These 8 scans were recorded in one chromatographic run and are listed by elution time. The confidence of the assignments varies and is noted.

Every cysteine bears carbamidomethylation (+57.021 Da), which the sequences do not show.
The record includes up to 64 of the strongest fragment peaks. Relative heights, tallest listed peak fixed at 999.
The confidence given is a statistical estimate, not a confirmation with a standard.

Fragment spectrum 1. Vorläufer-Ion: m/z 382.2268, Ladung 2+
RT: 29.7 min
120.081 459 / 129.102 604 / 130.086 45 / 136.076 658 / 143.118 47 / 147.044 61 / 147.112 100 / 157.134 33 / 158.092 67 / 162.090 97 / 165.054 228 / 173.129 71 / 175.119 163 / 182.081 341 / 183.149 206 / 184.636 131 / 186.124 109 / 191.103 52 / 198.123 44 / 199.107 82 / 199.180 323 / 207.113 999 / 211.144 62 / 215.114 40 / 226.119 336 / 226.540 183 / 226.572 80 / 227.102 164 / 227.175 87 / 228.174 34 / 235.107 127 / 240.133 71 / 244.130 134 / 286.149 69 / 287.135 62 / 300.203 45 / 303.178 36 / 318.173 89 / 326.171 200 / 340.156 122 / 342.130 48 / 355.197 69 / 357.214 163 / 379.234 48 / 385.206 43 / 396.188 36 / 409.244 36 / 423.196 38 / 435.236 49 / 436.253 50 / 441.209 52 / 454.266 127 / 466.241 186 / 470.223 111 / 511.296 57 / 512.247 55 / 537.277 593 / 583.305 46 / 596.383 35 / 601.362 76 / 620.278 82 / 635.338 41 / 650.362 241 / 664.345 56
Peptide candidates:
1. ILAYAGR	98%
Molecular formula: C35H58N10O9 | Precursor error: +0.3 ppm | Matched intensity: 27% | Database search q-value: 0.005 | Measured neutral mass: 762.439 Da | Stretches of unproven order: A5-G6
Annotated peaks:
120.081 459 (?) / 129.102 604 (?) / 130.086 45 (?) / 136.076 658 (Imm-Y) / 143.118 47 (?) / 147.044 61 (?) / 147.112 100 (?) / 157.134 33 (?) / 158.092 67 (y1-17) / 162.090 97 (?) / 165.054 228 (?) / 173.129 71 (?) / 175.119 163 (y1) / 182.081 341 (?) / 183.149 206 (?) / 184.636 131 (?) / 186.124 109 (?) / 191.103 52 (?) / 198.123 44 (?) / 199.107 82 (?) / 199.180 323 (a2) / 207.113 999 (?) / 211.144 62 (?) / 215.114 40 (y2-17) / 226.119 336 (?) / 226.540 183 (?) / 226.572 80 (?) / 227.102 164 (?) / 227.175 87 (b2) / 228.174 34 (?) / 235.107 127 (?) / 240.133 71 (?) / 244.130 134 (?) / 286.149 69 (y3-17) / 287.135 62 (?) / 300.203 45 (?) / 303.178 36 (y3) / 318.173 89 (?) / 326.171 200 (?) / 340.156 122 (?) / 342.130 48 (?) / 355.197 69 (?) / 357.214 163 (?) / 379.234 48 (?) / 385.206 43 (?) / 396.188 36 (?) / 409.244 36 (?) / 423.196 38 (?) / 435.236 49 (?) / 436.253 50 (?) / 441.209 52 (?) / 454.266 127 (?) / 466.241 186 (y4) / 470.223 111 (?) / 511.296 57 (?) / 512.247 55 (?) / 537.277 593 (y5) / 583.305 46 (?) / 596.383 35 (?) / 601.362 76 (?) / 620.278 82 (?) / 635.338 41 (?) / 650.362 241 (y6) / 664.345 56 (?)

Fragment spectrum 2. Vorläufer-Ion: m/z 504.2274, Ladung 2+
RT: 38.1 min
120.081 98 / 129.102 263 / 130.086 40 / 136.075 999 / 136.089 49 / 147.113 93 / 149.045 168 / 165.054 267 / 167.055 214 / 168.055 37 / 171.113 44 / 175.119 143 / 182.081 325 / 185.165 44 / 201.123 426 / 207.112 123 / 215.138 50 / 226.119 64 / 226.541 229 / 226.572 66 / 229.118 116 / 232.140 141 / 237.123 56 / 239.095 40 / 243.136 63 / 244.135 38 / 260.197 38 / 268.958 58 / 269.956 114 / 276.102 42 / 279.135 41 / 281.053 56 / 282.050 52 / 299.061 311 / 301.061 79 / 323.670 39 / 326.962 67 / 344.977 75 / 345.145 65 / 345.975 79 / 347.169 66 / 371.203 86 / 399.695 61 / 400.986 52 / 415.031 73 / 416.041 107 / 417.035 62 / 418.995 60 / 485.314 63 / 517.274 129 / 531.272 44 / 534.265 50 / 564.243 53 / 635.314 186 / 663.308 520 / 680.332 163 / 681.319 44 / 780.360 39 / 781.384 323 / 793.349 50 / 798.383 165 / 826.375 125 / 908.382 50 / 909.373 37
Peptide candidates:
1. VDRYEYY	99%
Molecular formula: C47H62N10O15 | Precursor error: +0.6 ppm | Matched intensity: 32% | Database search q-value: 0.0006 | Measured neutral mass: 1006.440 Da | Stretches of unproven order: none
Annotated peaks:
120.081 98 (?) / 129.102 263 (?) / 130.086 40 (?) / 136.075 999 (Imm-Y) / 136.089 49 (?) / 147.113 93 (?) / 149.045 168 (?) / 165.054 267 (?) / 167.055 214 (?) / 168.055 37 (?) / 171.113 44 (?) / 175.119 143 (?) / 182.081 325 (y1) / 185.165 44 (?) / 201.123 426 (?) / 207.112 123 (?) / 215.138 50 (?) / 226.119 64 (?) / 226.541 229 (?) / 226.572 66 (?) / 229.118 116 (?) / 232.140 141 (?) / 237.123 56 (?) / 239.095 40 (?) / 243.136 63 (?) / 244.135 38 (?) / 260.197 38 (?) / 268.958 58 (?) / 269.956 114 (?) / 276.102 42 (?) / 279.135 41 (?) / 281.053 56 (?) / 282.050 52 (?) / 299.061 311 (?) / 301.061 79 (?) / 323.670 39 (?) / 326.962 67 (?) / 344.977 75 (?) / 345.145 65 (y2) / 345.975 79 (?) / 347.169 66 (?) / 371.203 86 (b3) / 399.695 61 (?) / 400.986 52 (?) / 415.031 73 (?) / 416.041 107 (?) / 417.035 62 (?) / 418.995 60 (?) / 485.314 63 (?) / 517.274 129 (?) / 531.272 44 (?) / 534.265 50 (b4) / 564.243 53 (int DRYE) / 635.314 186 (a5) / 663.308 520 (b5) / 680.332 163 (?) / 681.319 44 (?) / 780.360 39 (?) / 781.384 323 (?) / 793.349 50 (y5) / 798.383 165 (?) / 826.375 125 (b6) / 908.382 50 (y6) / 909.373 37 (?)

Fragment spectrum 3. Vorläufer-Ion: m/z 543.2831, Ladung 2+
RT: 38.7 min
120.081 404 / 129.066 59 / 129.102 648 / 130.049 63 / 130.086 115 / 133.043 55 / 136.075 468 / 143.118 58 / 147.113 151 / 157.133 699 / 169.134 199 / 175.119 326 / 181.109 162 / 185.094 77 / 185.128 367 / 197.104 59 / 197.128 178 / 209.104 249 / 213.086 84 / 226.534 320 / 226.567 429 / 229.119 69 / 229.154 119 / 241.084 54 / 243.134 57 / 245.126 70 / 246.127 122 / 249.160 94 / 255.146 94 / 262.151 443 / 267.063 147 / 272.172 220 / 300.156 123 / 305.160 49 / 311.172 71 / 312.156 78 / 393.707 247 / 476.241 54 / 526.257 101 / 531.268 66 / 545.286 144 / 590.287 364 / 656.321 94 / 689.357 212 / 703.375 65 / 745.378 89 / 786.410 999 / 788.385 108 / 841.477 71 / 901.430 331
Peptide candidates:
1. ALDPVNVDSR	99%
Molecular formula: C45H76N14O17 | Precursor error: +0.3 ppm | Matched intensity: 50% | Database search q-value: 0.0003 | Measured neutral mass: 1084.552 Da | Stretches of unproven order: A1-L2, V7-D8
Annotated peaks:
120.081 404 (?) / 129.066 59 (?) / 129.102 648 (?) / 130.049 63 (?) / 130.086 115 (?) / 133.043 55 (?) / 136.075 468 (?) / 143.118 58 (?) / 147.113 151 (?) / 157.133 699 (a2) / 169.134 199 (int PV-28) / 175.119 326 (y1) / 181.109 162 (?) / 185.094 77 (int DP-28) / 185.128 367 (b2) / 197.104 59 (?) / 197.128 178 (int PV) / 209.104 249 (?) / 213.086 84 (int DP) / 226.534 320 (?) / 226.567 429 (?) / 229.119 69 (int LD) / 229.154 119 (?) / 241.084 54 (?) / 243.134 57 (?) / 245.126 70 (y2-17) / 246.127 122 (?) / 249.160 94 (?) / 255.146 94 (?) / 262.151 443 (y2) / 267.063 147 (?) / 272.172 220 (?) / 300.156 123 (b3) / 305.160 49 (?) / 311.172 71 (int PVN) / 312.156 78 (int DPV) / 393.707 247 (y7^2) / 476.241 54 (y4) / 526.257 101 (?) / 531.268 66 (?) / 545.286 144 (?) / 590.287 364 (y5) / 656.321 94 (?) / 689.357 212 (y6) / 703.375 65 (?) / 745.378 89 (?) / 786.410 999 (y7) / 788.385 108 (?) / 841.477 71 (?) / 901.430 331 (y8)

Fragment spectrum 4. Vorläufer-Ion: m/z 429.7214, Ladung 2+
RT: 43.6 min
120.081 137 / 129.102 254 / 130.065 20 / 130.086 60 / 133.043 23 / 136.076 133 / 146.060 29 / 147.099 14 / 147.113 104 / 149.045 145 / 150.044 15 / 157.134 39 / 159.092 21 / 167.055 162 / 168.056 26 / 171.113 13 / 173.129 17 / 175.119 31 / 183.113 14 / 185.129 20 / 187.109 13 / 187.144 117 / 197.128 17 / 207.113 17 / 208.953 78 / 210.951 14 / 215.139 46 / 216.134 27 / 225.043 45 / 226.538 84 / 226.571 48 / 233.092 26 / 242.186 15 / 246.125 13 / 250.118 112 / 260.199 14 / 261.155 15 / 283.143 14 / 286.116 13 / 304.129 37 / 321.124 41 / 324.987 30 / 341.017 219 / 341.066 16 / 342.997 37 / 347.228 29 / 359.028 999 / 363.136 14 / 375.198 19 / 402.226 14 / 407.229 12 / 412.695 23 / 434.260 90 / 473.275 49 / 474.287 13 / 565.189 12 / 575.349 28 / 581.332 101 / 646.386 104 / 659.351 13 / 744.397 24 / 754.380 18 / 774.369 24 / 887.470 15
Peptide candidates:
1. NYFSSIK	95%
Molecular formula: C40H59N9O12 | Precursor error: -0.1 ppm | Matched intensity: 27% | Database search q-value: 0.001 | Measured neutral mass: 857.428 Da | Stretches of unproven order: none
Annotated peaks:
120.081 137 (Imm-F) / 129.102 254 (y1-18) / 130.065 20 (?) / 130.086 60 (y1-17) / 133.043 23 (?) / 136.076 133 (Imm-Y) / 146.060 29 (?) / 147.099 14 (?) / 147.113 104 (y1) / 149.045 145 (?) / 150.044 15 (?) / 157.134 39 (?) / 159.092 21 (?) / 167.055 162 (?) / 168.056 26 (?) / 171.113 13 (?) / 173.129 17 (?) / 175.119 31 (?) / 183.113 14 (?) / 185.129 20 (?) / 187.109 13 (?) / 187.144 117 (?) / 197.128 17 (?) / 207.113 17 (?) / 208.953 78 (?) / 210.951 14 (?) / 215.139 46 (?) / 216.134 27 (?) / 225.043 45 (?) / 226.538 84 (?) / 226.571 48 (?) / 233.092 26 (?) / 242.186 15 (y2-18) / 246.125 13 (?) / 250.118 112 (a2) / 260.199 14 (y2) / 261.155 15 (?) / 283.143 14 (?) / 286.116 13 (?) / 304.129 37 (?) / 321.124 41 (?) / 324.987 30 (?) / 341.017 219 (?) / 341.066 16 (?) / 342.997 37 (?) / 347.228 29 (y3) / 359.028 999 (?) / 363.136 14 (?) / 375.198 19 (?) / 402.226 14 (?) / 407.229 12 (?) / 412.695 23 (?) / 434.260 90 (y4) / 473.275 49 (?) / 474.287 13 (?) / 565.189 12 (?) / 575.349 28 (?) / 581.332 101 (y5) / 646.386 104 (?) / 659.351 13 (?) / 744.397 24 (y6) / 754.380 18 (?) / 774.369 24 (?) / 887.470 15 (?)

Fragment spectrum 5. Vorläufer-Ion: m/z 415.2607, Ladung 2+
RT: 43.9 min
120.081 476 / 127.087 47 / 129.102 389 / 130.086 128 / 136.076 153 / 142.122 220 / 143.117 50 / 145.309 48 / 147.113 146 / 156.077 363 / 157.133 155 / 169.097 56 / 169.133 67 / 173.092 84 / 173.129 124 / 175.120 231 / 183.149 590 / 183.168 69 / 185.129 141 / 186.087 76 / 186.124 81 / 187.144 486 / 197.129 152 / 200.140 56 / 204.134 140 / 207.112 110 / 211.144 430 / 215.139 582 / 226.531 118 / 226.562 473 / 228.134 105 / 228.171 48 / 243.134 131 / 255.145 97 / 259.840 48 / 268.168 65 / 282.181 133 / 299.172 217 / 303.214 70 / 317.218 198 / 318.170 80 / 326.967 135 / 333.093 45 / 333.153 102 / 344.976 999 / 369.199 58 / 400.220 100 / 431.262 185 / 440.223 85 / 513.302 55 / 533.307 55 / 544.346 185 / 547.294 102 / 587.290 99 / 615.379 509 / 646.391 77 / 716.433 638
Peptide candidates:
1. ITALNLGK	99%
Molecular formula: C37H68N10O11 | Precursor error: -0.1 ppm | Matched intensity: 39% | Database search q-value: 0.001 | Measured neutral mass: 828.507 Da | Stretches of unproven order: none
Annotated peaks:
120.081 476 (?) / 127.087 47 (?) / 129.102 389 (y1-18) / 130.086 128 (y1-17) / 136.076 153 (?) / 142.122 220 (?) / 143.117 50 (?) / 145.309 48 (?) / 147.113 146 (y1) / 156.077 363 (?) / 157.133 155 (?) / 169.097 56 (?) / 169.133 67 (?) / 173.092 84 (?) / 173.129 124 (?) / 175.120 231 (?) / 183.149 590 (?) / 183.168 69 (?) / 185.129 141 (?) / 186.087 76 (?) / 186.124 81 (y2-18) / 187.144 486 (a2) / 197.129 152 (b2-18) / 200.140 56 (?) / 204.134 140 (y2) / 207.112 110 (?) / 211.144 430 (?) / 215.139 582 (b2) / 226.531 118 (?) / 226.562 473 (?) / 228.134 105 (?) / 228.171 48 (?) / 243.134 131 (?) / 255.145 97 (?) / 259.840 48 (?) / 268.168 65 (b3-18) / 282.181 133 (?) / 299.172 217 (int ALN) / 303.214 70 (?) / 317.218 198 (y3) / 318.170 80 (?) / 326.967 135 (?) / 333.093 45 (?) / 333.153 102 (?) / 344.976 999 (?) / 369.199 58 (?) / 400.220 100 (int TALN) / 431.262 185 (y4) / 440.223 85 (?) / 513.302 55 (b5) / 533.307 55 (?) / 544.346 185 (y5) / 547.294 102 (?) / 587.290 99 (?) / 615.379 509 (y6) / 646.391 77 (?) / 716.433 638 (y7)

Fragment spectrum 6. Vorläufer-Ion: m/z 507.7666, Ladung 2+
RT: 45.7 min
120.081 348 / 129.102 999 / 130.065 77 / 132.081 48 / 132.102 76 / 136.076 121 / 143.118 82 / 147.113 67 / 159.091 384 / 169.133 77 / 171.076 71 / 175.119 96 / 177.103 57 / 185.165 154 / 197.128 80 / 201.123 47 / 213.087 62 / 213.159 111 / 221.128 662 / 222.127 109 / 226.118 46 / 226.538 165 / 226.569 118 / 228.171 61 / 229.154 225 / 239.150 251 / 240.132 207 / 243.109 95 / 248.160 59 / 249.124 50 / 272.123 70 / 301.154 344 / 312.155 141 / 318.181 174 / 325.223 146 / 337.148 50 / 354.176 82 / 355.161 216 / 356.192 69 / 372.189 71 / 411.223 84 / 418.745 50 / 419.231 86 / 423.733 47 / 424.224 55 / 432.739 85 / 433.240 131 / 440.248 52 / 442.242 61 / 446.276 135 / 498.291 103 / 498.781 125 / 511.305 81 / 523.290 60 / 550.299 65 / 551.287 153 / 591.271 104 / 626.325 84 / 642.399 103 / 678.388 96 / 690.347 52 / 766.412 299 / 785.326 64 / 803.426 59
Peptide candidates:
1. TFGANLYTK	50%
Measured neutral mass: 1013.519 Da
Annotated peaks:
120.081 348 (Imm-F) / 129.102 999 (y1-18) / 130.065 77 (?) / 132.081 48 (?) / 132.102 76 (?) / 136.076 121 (Imm-Y) / 143.118 82 (?) / 147.113 67 (y1) / 159.091 384 (?) / 169.133 77 (?) / 171.076 71 (?) / 175.119 96 (?) / 177.103 57 (?) / 185.165 154 (?) / 197.128 80 (?) / 201.123 47 (?) / 213.087 62 (?) / 213.159 111 (?) / 221.128 662 (a2) / 222.127 109 (?) / 226.118 46 (?) / 226.538 165 (?) / 226.569 118 (?) / 228.171 61 (?) / 229.154 225 (?) / 239.150 251 (?) / 240.132 207 (?) / 243.109 95 (?) / 248.160 59 (y2) / 249.124 50 (b2) / 272.123 70 (?) / 301.154 344 (?) / 312.155 141 (?) / 318.181 174 (?) / 325.223 146 (?) / 337.148 50 (?) / 354.176 82 (?) / 355.161 216 (?) / 356.192 69 (?) / 372.189 71 (?) / 411.223 84 (y3) / 418.745 50 (?) / 419.231 86 (?) / 423.733 47 (?) / 424.224 55 (?) / 432.739 85 (?) / 433.240 131 (?) / 440.248 52 (?) / 442.242 61 (?) / 446.276 135 (?) / 498.291 103 (?) / 498.781 125 (?) / 511.305 81 (?) / 523.290 60 (?) / 550.299 65 (?) / 551.287 153 (?) / 591.271 104 (?) / 626.325 84 (?) / 642.399 103 (?) / 678.388 96 (?) / 690.347 52 (?) / 766.412 299 (y7) / 785.326 64 (?) / 803.426 59 (?)

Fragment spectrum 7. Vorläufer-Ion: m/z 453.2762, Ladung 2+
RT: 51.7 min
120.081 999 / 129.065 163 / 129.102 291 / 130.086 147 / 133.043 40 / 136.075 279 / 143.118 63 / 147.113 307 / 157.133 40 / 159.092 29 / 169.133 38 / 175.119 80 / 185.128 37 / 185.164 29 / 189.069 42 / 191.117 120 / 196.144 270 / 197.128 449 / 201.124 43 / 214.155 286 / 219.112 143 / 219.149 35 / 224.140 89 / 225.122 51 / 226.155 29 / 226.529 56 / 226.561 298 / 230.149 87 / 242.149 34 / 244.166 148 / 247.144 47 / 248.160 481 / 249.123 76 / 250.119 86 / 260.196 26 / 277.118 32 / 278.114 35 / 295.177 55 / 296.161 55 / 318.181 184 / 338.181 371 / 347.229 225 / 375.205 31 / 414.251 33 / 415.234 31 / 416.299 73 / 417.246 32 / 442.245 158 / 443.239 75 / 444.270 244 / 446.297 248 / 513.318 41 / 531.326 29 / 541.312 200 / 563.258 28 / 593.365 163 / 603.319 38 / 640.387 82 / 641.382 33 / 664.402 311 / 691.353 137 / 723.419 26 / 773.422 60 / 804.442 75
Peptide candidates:
1. QIAFVVTK	99%
Molecular formula: C43H72N10O11 | Precursor error: -0.4 ppm | Matched intensity: 61% | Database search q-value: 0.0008 | Measured neutral mass: 904.538 Da | Stretches of unproven order: Q1-I2
Annotated peaks:
120.081 999 (Imm-F) / 129.065 163 (?) / 129.102 291 (y1-18) / 130.086 147 (y1-17) / 133.043 40 (?) / 136.075 279 (?) / 143.118 63 (?) / 147.113 307 (y1) / 157.133 40 (int IA-28) / 159.092 29 (?) / 169.133 38 (?) / 175.119 80 (?) / 185.128 37 (int IA) / 185.164 29 (?) / 189.069 42 (?) / 191.117 120 (int AF-28) / 196.144 270 (?) / 197.128 449 (?) / 201.124 43 (int VT) / 214.155 286 (a2) / 219.112 143 (int AF) / 219.149 35 (int FV-28) / 224.140 89 (b2-18) / 225.122 51 (b2-17) / 226.155 29 (?) / 226.529 56 (?) / 226.561 298 (?) / 230.149 87 (y2-18) / 242.149 34 (b2) / 244.166 148 (?) / 247.144 47 (int FV) / 248.160 481 (y2) / 249.123 76 (?) / 250.119 86 (?) / 260.196 26 (?) / 277.118 32 (?) / 278.114 35 (?) / 295.177 55 (b3-18) / 296.161 55 (b3-17) / 318.181 184 (int AFV) / 338.181 371 (?) / 347.229 225 (y3) / 375.205 31 (?) / 414.251 33 (?) / 415.234 31 (?) / 416.299 73 (?) / 417.246 32 (int AFVV) / 442.245 158 (b4-18) / 443.239 75 (?) / 444.270 244 (parent-18^2) / 446.297 248 (y4) / 513.318 41 (?) / 531.326 29 (?) / 541.312 200 (b5-18) / 563.258 28 (?) / 593.365 163 (y5) / 603.319 38 (?) / 640.387 82 (b6-18) / 641.382 33 (?) / 664.402 311 (y6) / 691.353 137 (?) / 723.419 26 (?) / 773.422 60 (?) / 804.442 75 (?)

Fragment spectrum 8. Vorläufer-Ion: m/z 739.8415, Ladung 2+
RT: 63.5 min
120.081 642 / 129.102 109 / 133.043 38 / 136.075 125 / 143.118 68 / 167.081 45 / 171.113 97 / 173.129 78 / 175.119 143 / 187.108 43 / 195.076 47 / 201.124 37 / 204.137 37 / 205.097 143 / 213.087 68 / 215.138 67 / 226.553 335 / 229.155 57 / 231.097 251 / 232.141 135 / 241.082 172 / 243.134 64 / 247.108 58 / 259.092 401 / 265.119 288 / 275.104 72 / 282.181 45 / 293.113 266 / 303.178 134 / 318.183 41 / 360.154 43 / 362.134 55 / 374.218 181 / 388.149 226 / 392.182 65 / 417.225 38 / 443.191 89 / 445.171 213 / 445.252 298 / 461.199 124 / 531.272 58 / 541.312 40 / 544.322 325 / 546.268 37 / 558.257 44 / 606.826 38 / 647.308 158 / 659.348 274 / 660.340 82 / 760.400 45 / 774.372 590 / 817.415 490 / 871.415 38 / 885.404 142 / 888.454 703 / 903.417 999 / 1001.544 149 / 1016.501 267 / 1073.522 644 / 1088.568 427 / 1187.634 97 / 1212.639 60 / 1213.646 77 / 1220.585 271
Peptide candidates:
1. EEFGLEDDVAAAGR	99%
Molecular formula: C62H95N17O25 | Precursor error: -0.0 ppm | Matched intensity: 59% | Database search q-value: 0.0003 | Measured neutral mass: 1477.668 Da | Stretches of unproven order: none
Annotated peaks:
120.081 642 (Imm-F) / 129.102 109 (?) / 133.043 38 (?) / 136.075 125 (?) / 143.118 68 (int GL-28) / 167.081 45 (?) / 171.113 97 (int GL) / 173.129 78 (?) / 175.119 143 (y1) / 187.108 43 (?) / 195.076 47 (?) / 201.124 37 (?) / 204.137 37 (?) / 205.097 143 (int FG) / 213.087 68 (?) / 215.138 67 (int LE-28) / 226.553 335 (?) / 229.155 57 (?) / 231.097 251 (a2) / 232.141 135 (y2) / 241.082 172 (b2-18) / 243.134 64 (int LE) / 247.108 58 (?) / 259.092 401 (b2) / 265.119 288 (?) / 275.104 72 (?) / 282.181 45 (?) / 293.113 266 (?) / 303.178 134 (y3) / 318.183 41 (int FGL) / 360.154 43 (?) / 362.134 55 (?) / 374.218 181 (y4) / 388.149 226 (b3-18) / 392.182 65 (?) / 417.225 38 (?) / 443.191 89 (?) / 445.171 213 (b4-18) / 445.252 298 (y5) / 461.199 124 (?) / 531.272 58 (?) / 541.312 40 (?) / 544.322 325 (y6) / 546.268 37 (?) / 558.257 44 (b5-18) / 606.826 38 (?) / 647.308 158 (?) / 659.348 274 (y7) / 660.340 82 (?) / 760.400 45 (?) / 774.372 590 (y8) / 817.415 490 (?) / 871.415 38 (?) / 885.404 142 (y9-18) / 888.454 703 (?) / 903.417 999 (y9) / 1001.544 149 (?) / 1016.501 267 (y10) / 1073.522 644 (y11) / 1088.568 427 (?) / 1187.634 97 (?) / 1212.639 60 (?) / 1213.646 77 (?) / 1220.585 271 (y12)

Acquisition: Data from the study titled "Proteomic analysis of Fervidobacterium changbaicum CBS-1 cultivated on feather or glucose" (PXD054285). The biological material was derived from Fervidobacterium changbaicum. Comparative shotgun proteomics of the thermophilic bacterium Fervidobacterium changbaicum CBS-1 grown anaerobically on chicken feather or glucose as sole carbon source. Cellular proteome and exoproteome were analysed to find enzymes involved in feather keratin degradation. Conditions of this sample: strain: CBS-1; genome: CP026721. The peptides come from proteins digested with trypsin. MS/MS acquired on Orbitrap Exploris 480.